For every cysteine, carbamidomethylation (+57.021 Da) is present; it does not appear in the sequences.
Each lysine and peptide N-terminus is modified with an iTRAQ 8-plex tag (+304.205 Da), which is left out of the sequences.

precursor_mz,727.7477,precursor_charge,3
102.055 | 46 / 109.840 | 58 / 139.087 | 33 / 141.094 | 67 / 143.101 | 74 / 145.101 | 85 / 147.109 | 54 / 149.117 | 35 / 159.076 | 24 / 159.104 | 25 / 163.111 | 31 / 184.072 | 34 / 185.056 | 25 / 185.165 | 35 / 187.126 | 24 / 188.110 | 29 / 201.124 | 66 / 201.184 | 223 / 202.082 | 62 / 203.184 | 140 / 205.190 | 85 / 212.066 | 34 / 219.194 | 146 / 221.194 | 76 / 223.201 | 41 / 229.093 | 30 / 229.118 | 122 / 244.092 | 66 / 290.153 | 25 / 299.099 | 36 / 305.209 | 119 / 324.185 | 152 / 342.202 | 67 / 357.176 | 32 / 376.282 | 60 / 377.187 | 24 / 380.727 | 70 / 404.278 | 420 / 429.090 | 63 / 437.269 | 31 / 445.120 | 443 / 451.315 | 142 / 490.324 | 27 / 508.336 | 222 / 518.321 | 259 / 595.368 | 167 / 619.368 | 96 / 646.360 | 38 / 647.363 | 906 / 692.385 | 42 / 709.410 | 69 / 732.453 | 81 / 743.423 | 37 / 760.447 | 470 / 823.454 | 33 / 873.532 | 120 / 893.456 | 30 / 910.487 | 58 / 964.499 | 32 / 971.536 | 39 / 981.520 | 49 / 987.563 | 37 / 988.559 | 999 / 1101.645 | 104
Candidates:
* VNELLDLVASNNSGK 99%
Mods: only the fixed ones
Mass error: -2.3 ppm
Explained intensity: 70%
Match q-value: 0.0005
From protein: DNA ligase (Lig4, A6IWS2)
Observed mass: 2180.221 Da
Order not shown by the fragments: none
Marked peaks: 102.055 imm(E), 159.076 internal-AS, 184.072 internal-SN-H2O, 201.124 internal-LD-CO, 202.082 internal-SN, 229.093 internal-NN, 229.118 internal-LD, 244.092 internal-NE, 305.209 tag ion, 342.202 internal-LLD, 357.176 internal-NEL, 376.282 a(1), 404.278 b(1), 451.315 y(1), 490.324 a(2), 508.336 y(2), 518.321 b(2), 595.368 y(3), 619.368 a(3), 647.363 b(3), 692.385 y(4)-NH3, 709.410 y(4), 732.453 a(4), 743.423 b(4)-NH3, 760.447 b(4), 823.454 y(5), 873.532 b(5), 893.456 y(6)-NH3, 910.487 y(6), 964.499 y(7)-NH3, 971.536 b(6)-NH3, 981.520 y(7), 988.559 b(6), 1101.645 b(7)

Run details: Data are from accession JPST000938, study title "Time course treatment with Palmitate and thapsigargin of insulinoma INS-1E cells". This sample is of Rattus rattus origin. Sample conditions: material: INS-1E insulinoma cells; strain: INS-1E. The digestion used trypsin. Tandem mass spectra were obtained on LTQ Orbitrap Velos by means of HCD fragmentation.